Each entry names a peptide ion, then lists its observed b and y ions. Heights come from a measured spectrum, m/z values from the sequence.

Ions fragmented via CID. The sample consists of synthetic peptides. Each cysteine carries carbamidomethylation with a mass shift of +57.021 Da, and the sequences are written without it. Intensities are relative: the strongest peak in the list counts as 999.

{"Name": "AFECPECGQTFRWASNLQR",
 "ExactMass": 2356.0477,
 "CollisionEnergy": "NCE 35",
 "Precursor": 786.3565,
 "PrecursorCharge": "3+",
 "Mz": [303.178, 309.172, 348.155, 416.262, 508.186, 515.781, 530.305, 589.315, 605.239, 617.337, 639.839, 688.374, 703.868, 732.379, 734.281, 742.308, 812.394, 835.348, 870.867, 874.453, 876.915, 894.312, 914.383, 951.333, 971.404, 1027.946, 1030.554, 1069.978, 1079.392, 1143.513, 1177.623, 1180.440, 1278.670, 1327.508, 1406.729, 1483.609, 1740.726],
 "relInt": [8, 2, 76, 16, 185, 47, 23, 73, 18, 419, 97, 62, 65, 296, 52, 86, 255, 29, 48, 57, 80, 46, 23, 26, 20, 17, 5, 999, 34, 11, 1, 18, 4, 12, 1, 1, 1],
 "ion": ["y2", "y5^2", "b3", "y3", "b4", "y8^2", "y4", "y9^2", "b5", "y5", "y10^2", "y6", "y11^2", "y12^2", "b6", "b12^2", "y13^2", "b13^2", "b14^2", "y7", "y14^2", "b7", "b15^2", "b8", "b16^2", "b17^2", "y8", "y17^2", "b9", "y18^2", "y9", "b10", "y10", "b11", "y11", "b12", "b14"]}

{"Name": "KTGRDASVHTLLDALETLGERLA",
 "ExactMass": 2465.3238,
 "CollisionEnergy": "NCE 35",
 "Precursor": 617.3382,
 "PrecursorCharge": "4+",
 "Mz": [180.124, 203.139, 210.450, 222.140, 230.150, 239.461, 244.645, 272.484, 273.156, 279.653, 287.171, 315.172, 318.170, 329.698, 358.688, 359.240, 389.547, 408.222, 427.242, 443.272, 465.584, 476.752, 488.283, 489.263, 501.285, 527.275, 536.803, 545.304, 558.299, 583.817, 594.317, 613.339, 629.337, 650.859, 658.388, 675.360, 697.873, 703.371, 707.401, 716.369, 727.394, 733.392, 746.401, 757.925, 759.436, 789.934, 815.437, 826.454, 854.455, 875.989, 888.479, 904.979, 919.505, 952.496, 961.521, 990.031, 1001.563, 1012.537, 1053.544, 1054.553, 1072.600, 1090.587, 1132.603, 1166.628, 1169.622, 1187.627, 1279.712, 1300.711, 1394.739],
 "relInt": [1, 23, 1, 1, 2, 1, 3, 2, 2, 2, 2, 3, 2, 14, 5, 37, 5, 4, 17, 4, 18, 23, 128, 106, 9, 139, 11, 999, 32, 46, 8, 1, 20, 8, 66, 5, 32, 46, 5, 8, 5, 163, 9, 3, 57, 181, 26, 5, 193, 7, 19, 296, 5, 3, 8, 6, 1, 1, 1, 3, 1, 1, 3, 1, 1, 1, 1, 1, 1],
 "ion": ["y3^2", "y2", "b6^3", "b4^2", "b2", "b7^3", "y4^2", "b8^3", "y5^2", "b5^2", "b3", "b6^2", "b9^3", "y6^2", "b7^2", "y3", "b11^3", "b8^2", "b12^3", "b4", "b13^3", "b9^2", "y4", "b14^3", "y9^2", "b10^2", "y10^2", "y5", "b5", "b11^2", "y11^2", "y17^3", "b6", "y12^2", "y6", "y19^3", "b13^2", "b20^3", "y13^2", "b7", "y20^3", "b14^2", "y21^3", "y14^2", "y7", "b15^2", "b8", "y15^2", "b16^2", "y16^2", "y8", "b17^2", "y17^2", "b9", "b18^2", "b19^2", "y9", "y19^2", "b10", "b20^2", "y10", "y20^2", "b21^2", "b11", "y22^2", "y11", "b12", "y12", "b13"]}

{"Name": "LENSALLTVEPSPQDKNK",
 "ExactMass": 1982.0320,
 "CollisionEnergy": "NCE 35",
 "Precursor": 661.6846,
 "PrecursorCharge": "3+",
 "Mz": [195.129, 243.134, 261.156, 357.177, 365.198, 389.251, 408.714, 444.209, 457.241, 504.278, 515.246, 521.762, 571.296, 621.820, 628.330, 632.336, 678.362, 729.389, 734.904, 741.414, 770.422, 813.938, 816.421, 842.462, 861.949, 870.960, 913.474, 918.971, 935.481, 941.530, 1042.516, 1070.573, 1141.585, 1242.632, 1254.658, 1355.717, 1468.801, 1594.796],
 "relInt": [1, 75, 2, 12, 5, 7, 1, 14, 26, 4, 23, 7, 17, 43, 15, 3, 84, 6, 186, 7, 112, 139, 7, 4, 109, 999, 31, 7, 108, 28, 6, 3, 2, 4, 1, 1, 1, 1],
 "ion": ["y3^2", "b2", "y2", "b3", "y6^2", "y3", "y7^2", "b4", "y8^2", "y4", "b5", "y9^2", "y10^2", "y11^2", "b6", "y5", "y12^2", "y6", "y13^2", "b7", "y14^2", "y15^2", "y7", "b8", "b16^2", "y16^2", "y8", "b17^2", "y17^2", "b9", "y9", "b10", "y10", "y11", "b12", "y12", "y13", "b15"]}

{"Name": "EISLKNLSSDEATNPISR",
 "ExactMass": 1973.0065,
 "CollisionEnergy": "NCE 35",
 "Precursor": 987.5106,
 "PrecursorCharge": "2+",
 "Mz": [330.166, 375.235, 443.250, 472.288, 544.285, 545.262, 571.345, 586.331, 608.806, 644.325, 645.320, 685.388, 687.378, 702.342, 751.870, 758.416, 766.389, 798.472, 800.397, 822.931, 866.447, 885.504, 887.458, 900.455, 922.989, 972.536, 1002.485, 1087.563, 1089.517, 1176.549, 1216.606, 1287.643, 1289.633, 1388.690, 1403.676, 1502.733, 1531.771, 1644.855, 1712.870, 1731.887, 1799.902],
 "relInt": [27, 7, 64, 517, 19, 2, 37, 233, 53, 19, 32, 99, 220, 6, 6, 391, 337, 199, 38, 242, 537, 72, 655, 6, 283, 50, 181, 242, 474, 980, 68, 44, 491, 78, 999, 155, 154, 12, 18, 11, 20],
 "ion": ["b3", "y3", "b4", "y4", "b10^2", "y10^2", "b5", "y5", "b11^2", "b12^2", "y12^2", "b6", "y6", "y13^2", "b14^2", "y7", "y14^2", "b7", "b15^2", "y15^2", "y16^2", "b8", "y8", "b17^2", "y17^2", "b9", "y9", "b10", "y10", "y11", "b11", "b12", "y12", "b13", "y13", "b14", "y14", "y15", "b16", "y16", "b17"]}

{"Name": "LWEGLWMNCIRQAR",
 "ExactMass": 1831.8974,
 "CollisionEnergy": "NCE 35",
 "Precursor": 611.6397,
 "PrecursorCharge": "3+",
 "Mz": [175.119, 246.156, 265.662, 300.171, 322.204, 374.215, 402.219, 429.213, 459.240, 486.235, 524.761, 530.316, 599.319, 617.800, 643.400, 674.342, 702.853, 730.352, 767.374, 785.398, 794.382, 803.430, 860.414, 916.439, 917.473, 1030.481, 1048.514, 1190.512],
 "relInt": [1, 1, 2, 157, 3, 5, 7, 44, 44, 11, 83, 3, 50, 21, 1, 48, 352, 3, 999, 21, 4, 5, 97, 10, 5, 1, 1, 1],
 "ion": ["y1", "y2", "y4^2", "b2", "y5^2", "y3", "y6^2", "b3", "y7^2", "b4", "y8^2", "y4", "b5", "y9^2", "y5", "y10^2", "y11^2", "b11^2", "y12^2", "b6", "b12^2", "y6", "y13^2", "b7", "y7", "b8", "y8", "b9"]}

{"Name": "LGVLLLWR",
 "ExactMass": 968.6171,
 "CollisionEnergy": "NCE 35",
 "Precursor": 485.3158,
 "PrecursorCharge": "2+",
 "Mz": [171.113, 175.119, 270.181, 294.187, 361.198, 383.265, 400.263, 428.774, 474.282, 496.349, 587.366, 609.433, 700.450, 795.513, 799.519, 856.540],
 "relInt": [66, 74, 425, 5, 639, 489, 219, 35, 933, 399, 999, 447, 797, 114, 179, 131],
 "ion": ["b2", "y1", "b3", "y4^2", "y2", "b4", "y6^2", "y7^2", "y3", "b5", "y4", "b6", "y5", "b7", "y6", "y7"]}

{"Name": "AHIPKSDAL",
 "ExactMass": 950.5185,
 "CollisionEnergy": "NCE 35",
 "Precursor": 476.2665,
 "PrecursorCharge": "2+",
 "Mz": [203.139, 209.103, 210.124, 267.150, 274.171, 315.676, 317.687, 318.166, 322.187, 372.219, 375.201, 405.198, 410.719, 419.240, 440.748, 533.293, 547.335, 630.346, 634.367, 743.430, 749.394, 820.431, 880.489],
 "relInt": [14, 543, 39, 1, 8, 2, 4, 4, 675, 1, 39, 4, 80, 6, 129, 19, 7, 999, 5, 464, 19, 30, 1],
 "ion": ["y2", "b2", "b4^2", "y5^2", "b5^2", "y6^2", "b6^2", "y3", "b3", "y7^2", "b7^2", "y4", "b8^2", "b4", "y8^2", "y5", "b5", "y6", "b6", "y7", "b7", "b8", "y8"]}

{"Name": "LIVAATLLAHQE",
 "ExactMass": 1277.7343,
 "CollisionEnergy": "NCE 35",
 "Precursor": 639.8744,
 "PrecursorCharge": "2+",
 "Mz": [227.175, 276.119, 326.244, 397.281, 413.178, 441.738, 468.318, 477.256, 484.215, 502.319, 526.790, 566.348, 569.366, 583.332, 597.299, 682.450, 710.383, 795.534, 811.431, 866.571, 882.468, 953.505, 1003.630, 1052.573, 1131.688, 1165.658],
 "relInt": [182, 189, 128, 149, 984, 15, 236, 1, 999, 60, 160, 136, 225, 47, 993, 475, 375, 755, 549, 841, 369, 341, 561, 520, 92, 3],
 "ion": ["b2", "y2", "b3", "b4", "y3", "y8^2", "b5", "y9^2", "y4", "b10^2", "y10^2", "b11^2", "b6", "y11^2", "y5", "b7", "y6", "b8", "y7", "b9", "y8", "y9", "b10", "y10", "b11", "y11"]}

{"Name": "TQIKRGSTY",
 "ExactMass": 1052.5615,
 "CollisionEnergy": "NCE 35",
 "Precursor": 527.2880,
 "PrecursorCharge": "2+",
 "Mz": [182.081, 230.114, 283.129, 292.145, 343.198, 370.161, 386.227, 412.735, 427.182, 436.751, 471.293, 476.764, 583.283, 627.394, 684.415, 711.378, 771.447, 824.462, 872.495, 952.521],
 "relInt": [101, 787, 138, 10, 171, 14, 49, 318, 69, 267, 57, 192, 336, 96, 10, 626, 124, 999, 39, 4],
 "ion": ["y1", "b2", "y2", "y5^2", "b3", "y3", "b7^2", "y7^2", "y4", "b8^2", "b4", "y8^2", "y5", "b5", "b6", "y6", "b7", "y7", "b8", "y8"]}

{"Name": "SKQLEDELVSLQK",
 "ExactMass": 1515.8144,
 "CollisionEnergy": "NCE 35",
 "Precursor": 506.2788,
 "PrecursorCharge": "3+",
 "Mz": [147.113, 216.134, 229.142, 238.147, 275.171, 287.682, 293.663, 344.193, 344.224, 351.177, 388.255, 408.745, 415.698, 457.277, 466.258, 472.240, 475.287, 521.774, 530.780, 565.290, 574.356, 586.320, 587.322, 621.832, 651.351, 685.862, 687.440, 701.346, 715.398, 816.483, 830.389, 931.509, 943.473, 1042.542, 1060.552, 1129.573, 1173.636, 1242.658],
 "relInt": [14, 93, 9, 12, 32, 155, 39, 158, 158, 58, 128, 30, 199, 160, 124, 560, 958, 308, 46, 142, 999, 142, 55, 84, 113, 382, 265, 99, 8, 60, 203, 21, 180, 21, 1, 8, 1, 1],
 "ion": ["y1", "b2", "b4^2", "y4^2", "y2", "y5^2", "b5^2", "b3", "y6^2", "b6^2", "y3", "y7^2", "b7^2", "b4", "y8^2", "b8^2", "y4", "b9^2", "y9^2", "b10^2", "y5", "b5", "y10^2", "b11^2", "y11^2", "b12^2", "y6", "b6", "y12^2", "y7", "b7", "y8", "b8", "b9", "y9", "b10", "y10", "b11"]}

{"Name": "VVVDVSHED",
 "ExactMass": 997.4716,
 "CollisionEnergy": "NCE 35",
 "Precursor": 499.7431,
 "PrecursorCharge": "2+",
 "Mz": [199.144, 244.093, 263.087, 298.213, 351.140, 368.703, 400.675, 413.239, 433.224, 450.209, 487.178, 512.308, 586.247, 599.340, 701.274, 736.399, 800.342, 865.441, 899.411],
 "relInt": [334, 5, 10, 66, 1, 4, 124, 87, 43, 8, 150, 61, 73, 22, 269, 24, 999, 18, 21],
 "ion": ["b2", "y4^2", "y2", "b3", "y6^2", "b7^2", "y7^2", "b4", "b8^2", "y8^2", "y4", "b5", "y5", "b6", "y6", "b7", "y7", "b8", "y8"]}

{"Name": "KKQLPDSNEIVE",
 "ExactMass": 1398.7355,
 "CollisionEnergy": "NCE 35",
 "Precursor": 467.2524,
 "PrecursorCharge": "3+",
 "Mz": [148.060, 193.132, 247.129, 257.197, 298.200, 355.713, 360.213, 385.256, 399.229, 456.251, 489.255, 520.772, 577.314, 595.393, 603.298, 626.848, 636.328, 690.330, 710.420, 797.452, 805.357, 902.410, 1040.537, 1143.553],
 "relInt": [113, 1, 77, 1, 1, 2, 2, 16, 2, 44, 1, 15, 285, 6, 1, 999, 108, 3, 1, 1, 3, 1, 1, 1],
 "ion": ["y1", "b3^2", "y2", "b2", "b5^2", "b6^2", "y3", "b3", "b7^2", "b8^2", "y4", "b9^2", "b10^2", "b5", "y5", "b11^2", "y11^2", "y6", "b6", "b7", "y7", "y8", "b9", "y10"]}

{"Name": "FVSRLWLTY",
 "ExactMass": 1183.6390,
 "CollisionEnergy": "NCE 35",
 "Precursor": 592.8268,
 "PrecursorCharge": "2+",
 "Mz": [182.081, 247.144, 283.129, 302.184, 334.176, 395.224, 396.213, 426.242, 451.766, 469.758, 490.277, 502.290, 519.293, 582.292, 603.361, 695.376, 789.441, 851.477, 902.525, 938.509, 1003.572, 1037.578],
 "relInt": [202, 108, 598, 1, 9, 11, 218, 3, 29, 9, 74, 836, 15, 142, 233, 22, 567, 9, 999, 365, 497, 9],
 "ion": ["y1", "b2", "y2", "b5^2", "b3", "b6^2", "y3", "y6^2", "b7^2", "y7^2", "b4", "b8^2", "y8^2", "y4", "b5", "y5", "b6", "y6", "b7", "y7", "b8", "y8"]}

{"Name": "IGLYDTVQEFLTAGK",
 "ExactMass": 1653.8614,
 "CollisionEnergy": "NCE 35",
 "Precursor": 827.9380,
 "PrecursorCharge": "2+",
 "Mz": [275.171, 284.197, 376.219, 383.211, 447.240, 447.260, 489.303, 496.774, 547.298, 562.287, 636.372, 663.335, 686.343, 742.885, 762.403, 765.414, 771.396, 890.462, 893.473, 992.541, 1019.504, 1093.589, 1166.573, 1208.616, 1279.657, 1371.679, 1380.705, 1451.742, 1484.763, 1508.763, 1541.785],
 "relInt": [206, 105, 941, 11, 92, 92, 541, 9, 76, 265, 502, 143, 148, 277, 519, 762, 116, 252, 998, 432, 263, 801, 742, 999, 885, 524, 234, 200, 9, 70, 39],
 "ion": ["y3", "b3", "y4", "y7^2", "y8^2", "b4", "y5", "y9^2", "y10^2", "b5", "y6", "b6", "y12^2", "y13^2", "b7", "y7", "y14^2", "b8", "y8", "y9", "b9", "y10", "b10", "y11", "b11", "y12", "b12", "b13", "y13", "b14", "y14"]}